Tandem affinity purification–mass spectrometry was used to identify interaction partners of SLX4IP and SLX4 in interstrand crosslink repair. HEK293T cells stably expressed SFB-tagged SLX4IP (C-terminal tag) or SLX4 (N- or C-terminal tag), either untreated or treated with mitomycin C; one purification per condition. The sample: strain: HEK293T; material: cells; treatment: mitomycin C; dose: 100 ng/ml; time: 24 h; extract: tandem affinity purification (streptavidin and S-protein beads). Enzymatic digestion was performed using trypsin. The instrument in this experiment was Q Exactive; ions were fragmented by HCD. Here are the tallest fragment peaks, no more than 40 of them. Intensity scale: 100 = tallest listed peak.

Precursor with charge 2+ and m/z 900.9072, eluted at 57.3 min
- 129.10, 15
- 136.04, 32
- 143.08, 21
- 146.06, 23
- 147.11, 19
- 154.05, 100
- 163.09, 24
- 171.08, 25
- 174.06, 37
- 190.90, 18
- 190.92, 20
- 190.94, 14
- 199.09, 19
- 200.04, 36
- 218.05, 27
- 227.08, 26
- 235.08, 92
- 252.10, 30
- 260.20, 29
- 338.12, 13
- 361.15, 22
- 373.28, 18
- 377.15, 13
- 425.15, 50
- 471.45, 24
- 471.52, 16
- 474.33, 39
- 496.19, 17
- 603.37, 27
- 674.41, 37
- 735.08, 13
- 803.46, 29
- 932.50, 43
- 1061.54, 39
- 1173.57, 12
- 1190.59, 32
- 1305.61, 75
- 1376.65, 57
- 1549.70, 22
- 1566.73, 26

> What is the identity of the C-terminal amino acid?
K, lysine.

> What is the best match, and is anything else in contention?
1. SM[Oxidation]W[Trp->Kynurenin]ADEEEEAETLLK (90%)

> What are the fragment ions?
147.11 -> y1, 260.20 -> y2, 373.28 -> y3, 474.33 -> y4, 603.37 -> y5, 674.41 -> y6, 803.46 -> y7, 932.50 -> y8, 1061.54 -> y9, 1190.59 -> y10, 1305.61 -> y11, 1376.65 -> y12, 1566.73 -> y13, 235.08 -> b2, 425.15 -> b3, 496.19 -> b4, 129.10 -> y1-H2O, 1549.70 -> y13-NH3, 171.08 -> b2-CH4SO, 361.15 -> b3-CH4SO, 338.12 -> internal M[Oxidation]W[Trp->Kynurenin], 377.15 -> internal W[Trp->Kynurenin]AD